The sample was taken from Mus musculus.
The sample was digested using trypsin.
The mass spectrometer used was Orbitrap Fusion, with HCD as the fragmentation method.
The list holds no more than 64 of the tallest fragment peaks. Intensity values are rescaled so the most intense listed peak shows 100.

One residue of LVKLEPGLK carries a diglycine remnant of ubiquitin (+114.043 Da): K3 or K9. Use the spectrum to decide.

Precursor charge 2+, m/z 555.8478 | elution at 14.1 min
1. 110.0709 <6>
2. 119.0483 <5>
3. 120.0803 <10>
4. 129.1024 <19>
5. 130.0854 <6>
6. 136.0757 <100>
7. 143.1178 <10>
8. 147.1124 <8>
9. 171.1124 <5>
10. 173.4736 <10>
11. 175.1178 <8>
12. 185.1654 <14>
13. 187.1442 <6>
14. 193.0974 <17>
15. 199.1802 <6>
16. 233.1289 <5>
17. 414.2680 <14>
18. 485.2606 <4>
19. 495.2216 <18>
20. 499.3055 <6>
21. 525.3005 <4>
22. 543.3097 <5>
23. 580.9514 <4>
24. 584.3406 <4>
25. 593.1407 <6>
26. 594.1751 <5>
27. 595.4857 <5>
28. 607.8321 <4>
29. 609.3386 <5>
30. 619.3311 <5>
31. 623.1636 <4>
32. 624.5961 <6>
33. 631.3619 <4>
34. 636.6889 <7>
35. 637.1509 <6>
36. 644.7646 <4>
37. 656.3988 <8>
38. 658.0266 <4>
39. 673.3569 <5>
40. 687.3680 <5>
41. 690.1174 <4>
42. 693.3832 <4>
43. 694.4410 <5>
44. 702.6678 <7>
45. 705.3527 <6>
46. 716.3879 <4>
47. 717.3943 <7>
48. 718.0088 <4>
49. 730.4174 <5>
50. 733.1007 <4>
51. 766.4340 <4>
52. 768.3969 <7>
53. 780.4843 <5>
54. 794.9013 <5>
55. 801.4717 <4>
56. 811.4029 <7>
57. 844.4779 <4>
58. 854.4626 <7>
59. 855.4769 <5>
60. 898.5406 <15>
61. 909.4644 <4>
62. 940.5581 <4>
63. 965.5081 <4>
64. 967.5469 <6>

For y1 at 147.1124, y4 at 414.2680 and y6 at 656.3988, K3 gives a match and placement on K9 gives none. The location is K3: LVK[GG]LEPGLK.

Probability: 99%
Fragment annotation:
y1-H2O	129.1024
y7	898.5406
y4	414.2680
a2	185.1654
y6	656.3988
y1	147.1124
y8^2	499.3055
y1-NH3	130.0854
y5	543.3097
y5-H2O	525.3005